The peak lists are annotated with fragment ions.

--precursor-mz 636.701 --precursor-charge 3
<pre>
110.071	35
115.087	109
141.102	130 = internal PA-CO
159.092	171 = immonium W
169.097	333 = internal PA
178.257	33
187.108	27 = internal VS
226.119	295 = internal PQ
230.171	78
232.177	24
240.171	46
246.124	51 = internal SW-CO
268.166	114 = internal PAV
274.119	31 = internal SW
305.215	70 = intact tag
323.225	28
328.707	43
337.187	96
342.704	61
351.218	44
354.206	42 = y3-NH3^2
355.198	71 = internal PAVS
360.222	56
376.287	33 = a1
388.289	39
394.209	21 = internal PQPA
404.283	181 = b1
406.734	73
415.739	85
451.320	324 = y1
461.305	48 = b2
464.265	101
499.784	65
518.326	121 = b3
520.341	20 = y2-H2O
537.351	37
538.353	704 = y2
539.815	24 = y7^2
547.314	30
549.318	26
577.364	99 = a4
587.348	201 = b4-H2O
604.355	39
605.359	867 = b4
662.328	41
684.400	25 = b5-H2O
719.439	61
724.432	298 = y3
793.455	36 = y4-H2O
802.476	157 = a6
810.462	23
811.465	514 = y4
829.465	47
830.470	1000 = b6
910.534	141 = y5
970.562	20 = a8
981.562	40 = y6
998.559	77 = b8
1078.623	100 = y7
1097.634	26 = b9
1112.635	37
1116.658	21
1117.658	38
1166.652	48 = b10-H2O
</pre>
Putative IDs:
* (tmtpro)-VGGSPQPAVSWSK(tmtpro) - near certain, 99%
Calculated monoisotopic mass: 1907.0762 Da | Protein: Obscurin (Obscn, A2AAJ9) | Residues: 132-144 | Taxon: Mus musculus | Measured neutral mass: 1907.081 Da | Order not fixed by the main ion series: P5-Q6

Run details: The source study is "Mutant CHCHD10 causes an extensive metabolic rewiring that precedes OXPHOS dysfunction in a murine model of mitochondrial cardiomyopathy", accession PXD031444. Origin (species): Mus musculus. Experimental condition: material: heart. The digestion used trypsin. Tandem mass spectra were obtained on Orbitrap Fusion Lumos by means of HCD fragmentation.